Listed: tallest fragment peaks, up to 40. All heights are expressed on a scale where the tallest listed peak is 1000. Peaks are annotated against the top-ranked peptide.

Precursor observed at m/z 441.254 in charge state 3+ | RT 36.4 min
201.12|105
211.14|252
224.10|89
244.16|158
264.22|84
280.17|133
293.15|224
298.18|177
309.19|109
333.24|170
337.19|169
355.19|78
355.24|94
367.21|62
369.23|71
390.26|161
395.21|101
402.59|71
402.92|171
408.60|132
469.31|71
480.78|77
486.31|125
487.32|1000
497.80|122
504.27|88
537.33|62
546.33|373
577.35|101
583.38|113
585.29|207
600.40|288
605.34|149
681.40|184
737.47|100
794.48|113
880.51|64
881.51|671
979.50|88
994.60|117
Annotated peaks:
264.22,y2
585.29,y5
293.15,y5++
979.50,y9
600.40,b6
737.47,b7
369.23,b7++
333.24,y3-H3PO4
390.26,y4-H3PO4
487.32,y5-H3PO4
244.16,y5-H3PO4++
681.40,y7-H3PO4
794.48,y8-H3PO4
881.51,y9-H3PO4
994.60,y10-H3PO4
497.80,y10-H3PO4++
546.33,y11-H3PO4++
583.38,b6-NH3
480.78,b10-H3PO4++
537.33,b11-H3PO4++
408.60,p-H3PO4+++
201.12,int(IS)
211.14,int(PI)
280.17,int(PIS-H2O)
298.18,int(PIS)
395.21,int(SLGH)
605.34,int(PISLGH)
Sequence: K(+4)PISLGHPGS(ph)LK(+4) [99%]
Formula: C56H89[2H]8N16O18P
Calculated monoisotopic mass: 1320.7407 Da
Backbone bonds with an ion: 4 of 11
From protein: Neuron navigator 1 (NAV1, Q8NEY1)
Position in protein: 519-530
Observed mass: 1320.740 Da
Residues the ladder does not order: K1-I3, S4-G6, P8-S10, L11-K12

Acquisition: The origin of the sample is Homo sapiens. Experimental condition: strain: Jurkat (CD22BBz CAR clone) co-incubated with NALM6; material: cells; time: 15 min co-incubation; extract: phosphopeptides (TiO2 and Fe-NTA enrichment); fraction: high pH fraction 6. Digestion protease: trypsin. Setup: Q Exactive HF-X, HCD.